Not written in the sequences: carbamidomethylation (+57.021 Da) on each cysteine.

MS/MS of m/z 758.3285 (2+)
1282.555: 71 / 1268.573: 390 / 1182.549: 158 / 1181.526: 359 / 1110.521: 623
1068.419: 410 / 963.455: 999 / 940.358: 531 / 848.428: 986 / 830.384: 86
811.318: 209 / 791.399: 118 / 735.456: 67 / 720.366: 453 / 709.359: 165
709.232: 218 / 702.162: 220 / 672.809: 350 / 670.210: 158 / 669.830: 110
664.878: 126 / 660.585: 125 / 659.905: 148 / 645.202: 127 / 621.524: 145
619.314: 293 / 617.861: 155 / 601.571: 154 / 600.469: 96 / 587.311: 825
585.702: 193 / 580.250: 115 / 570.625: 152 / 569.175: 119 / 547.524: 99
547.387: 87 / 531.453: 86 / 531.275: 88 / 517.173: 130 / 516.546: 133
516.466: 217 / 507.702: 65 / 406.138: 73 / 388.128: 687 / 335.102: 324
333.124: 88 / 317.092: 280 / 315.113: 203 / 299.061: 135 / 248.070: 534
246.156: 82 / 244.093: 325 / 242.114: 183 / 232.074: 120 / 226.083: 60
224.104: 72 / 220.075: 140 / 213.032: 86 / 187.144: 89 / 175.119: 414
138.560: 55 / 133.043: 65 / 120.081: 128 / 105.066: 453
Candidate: SCSAFDGATSSQAAR (confidence 99%)
Formula: C59H94N20O25S
Theoretical neutral mass: 1514.6420 Da
Precursor error: +0.3 ppm
Share of listed intensity explained: 46%
Cleavages seen: 10 of 14
Species: Trypanosoma brucei
Neutral mass: 1514.642 Da
Stretches of unproven order: S1-C2, S10-A13
Ions assigned:
imm. F	120.081
imm. C(cam)	133.043
y_1	175.119
a_2	220.075
int DGA	244.093
y_2	246.156
b_2	248.070
b_3-H2O	317.092
b_3	335.102
b_4-H2O	388.128
b_4	406.138
y_6	619.314
y_7	720.366
y_8	791.399
y_9	848.428
y_10	963.455
y_11	1110.521
y_13	1268.573

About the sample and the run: Species sampled: Trypanosoma brucei. The sample: material: cells; time: bloodstream form. Enzyme used for proteolysis: trypsin. MS instrument: Q Exactive. Fragment m/z values are singly charged equivalents where a charge could be assigned, and as recorded otherwise.